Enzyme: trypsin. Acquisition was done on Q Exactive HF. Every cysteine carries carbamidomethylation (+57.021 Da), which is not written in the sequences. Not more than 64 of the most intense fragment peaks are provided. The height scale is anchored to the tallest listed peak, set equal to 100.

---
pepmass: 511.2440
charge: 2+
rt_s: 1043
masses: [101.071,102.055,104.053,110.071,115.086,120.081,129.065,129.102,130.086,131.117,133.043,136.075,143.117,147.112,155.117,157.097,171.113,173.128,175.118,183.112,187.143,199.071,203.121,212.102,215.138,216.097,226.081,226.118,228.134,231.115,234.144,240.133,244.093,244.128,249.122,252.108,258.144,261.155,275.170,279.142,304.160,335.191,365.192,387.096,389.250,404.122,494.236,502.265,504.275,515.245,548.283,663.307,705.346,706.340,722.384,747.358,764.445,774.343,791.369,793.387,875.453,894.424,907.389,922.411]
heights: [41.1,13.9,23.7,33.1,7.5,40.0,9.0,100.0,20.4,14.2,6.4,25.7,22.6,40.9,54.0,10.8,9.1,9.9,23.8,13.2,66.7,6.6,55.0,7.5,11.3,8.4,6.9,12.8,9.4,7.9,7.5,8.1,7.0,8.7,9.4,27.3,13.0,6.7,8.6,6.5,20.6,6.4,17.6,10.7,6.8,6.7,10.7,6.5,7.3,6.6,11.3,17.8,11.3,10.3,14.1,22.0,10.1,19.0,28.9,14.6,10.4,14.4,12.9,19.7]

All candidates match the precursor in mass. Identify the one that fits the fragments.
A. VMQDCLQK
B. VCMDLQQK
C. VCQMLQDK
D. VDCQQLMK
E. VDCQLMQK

Choice A, VMQDCLQK. Tally of matched b and y ions: 7 for A, 3 for B, 2 for C, 2 for D and 3 for E.

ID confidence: very high
What each peak is:
147.112 y1
275.170 y2
548.283 y4
663.307 y5
791.369 y6
922.411 y7
231.115 b2
129.102 y1-H2O
130.086 y1-NH3
258.144 y2-NH3
774.343 y6-NH3
203.121 a2
404.122 internal-QDC
101.071 Imm-Q
104.053 Imm-M
133.043 Imm-C(cam)